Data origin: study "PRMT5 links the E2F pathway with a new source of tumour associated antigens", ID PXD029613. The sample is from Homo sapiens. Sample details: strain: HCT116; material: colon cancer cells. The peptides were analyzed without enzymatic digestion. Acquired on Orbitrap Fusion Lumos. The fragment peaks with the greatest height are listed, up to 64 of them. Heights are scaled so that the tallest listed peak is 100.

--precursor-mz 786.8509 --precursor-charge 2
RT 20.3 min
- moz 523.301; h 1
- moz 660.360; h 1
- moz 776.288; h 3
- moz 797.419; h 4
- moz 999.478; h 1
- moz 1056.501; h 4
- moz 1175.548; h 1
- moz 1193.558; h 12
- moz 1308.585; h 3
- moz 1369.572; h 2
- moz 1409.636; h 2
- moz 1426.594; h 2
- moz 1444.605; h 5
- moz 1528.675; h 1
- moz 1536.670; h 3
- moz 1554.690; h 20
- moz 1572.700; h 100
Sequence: YTDHGSDHHYRGK
Probability correct: 99%
PTMs: none; Calculated monoisotopic mass: 1571.6866 Da; Intensity explained: 82%; Bond coverage: 10 of 12; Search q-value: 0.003; Protein: RNA-binding protein 7 (RBM7, Q9Y580); Order not shown by the fragments: S6-D7, Y10-R11
What each peak is:
* 1572.700 = precursor
* 1193.558 = y10
* 797.419 = y6
* 1056.501 = y9
* 776.288 = b7
* 1308.585 = y11
* 1426.594 = b12
* 1369.572 = b11
* 1409.636 = y12
* 660.360 = y5
* 1175.548 = y10-H2O
* 523.301 = y4
* 999.478 = y8